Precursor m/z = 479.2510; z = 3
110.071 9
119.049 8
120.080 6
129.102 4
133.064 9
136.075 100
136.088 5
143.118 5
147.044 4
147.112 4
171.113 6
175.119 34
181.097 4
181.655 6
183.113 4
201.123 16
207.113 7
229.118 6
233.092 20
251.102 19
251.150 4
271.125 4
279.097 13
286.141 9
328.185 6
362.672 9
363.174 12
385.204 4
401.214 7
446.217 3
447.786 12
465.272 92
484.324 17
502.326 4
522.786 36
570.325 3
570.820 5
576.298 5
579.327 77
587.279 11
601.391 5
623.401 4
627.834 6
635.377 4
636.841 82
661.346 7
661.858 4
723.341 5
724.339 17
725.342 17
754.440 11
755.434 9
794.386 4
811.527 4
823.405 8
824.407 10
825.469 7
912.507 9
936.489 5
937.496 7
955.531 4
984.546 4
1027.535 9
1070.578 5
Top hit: YDLDSAMRPLVR
Certainty: firm
Chemical formula: C62H102N18O19S
Precursor error: +1.6 ppm
Intensity explained: 64%
Bonds covered: 6 of 11
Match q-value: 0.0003
Protein match: 2,3-bisphosphoglycerate-dependent phosphoglycerate mutase (gpmA, P9WIC9)
Order not shown by the fragments: S5-R8, P9-V11
Identified fragments: immonium Y = 136.075, y8^2+ = 465.272, y11^2+ = 636.841, y10^2+ = 579.327, y9^2+ = 522.786, y1 = 175.119, a2 = 251.102, y4 = 484.324, int(DL-28) = 201.123, b2 = 279.097, y6-17 = 754.440, y8-17 = 912.507, y9-17 = 1027.535, y7-17 = 825.469, y11-18^2+ = 627.834, int(DL) = 229.118, int(MRP) = 385.204, y5-17 = 623.401, int(SAMR) = 446.217, y10-18^2+ = 570.325
Likely interfering peptide: LGLDVLVHGEPER [z=3] - b2 = 171.113, y3 = 401.214, y5 = 587.279, y6 = 724.339, y7 = 823.405, y8 = 936.489

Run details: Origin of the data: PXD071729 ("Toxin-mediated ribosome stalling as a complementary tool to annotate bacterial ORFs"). Sample: Mycobacterium tuberculosis H37Rv. Enzyme used for proteolysis: trypsin. Run on Orbitrap Eclipse.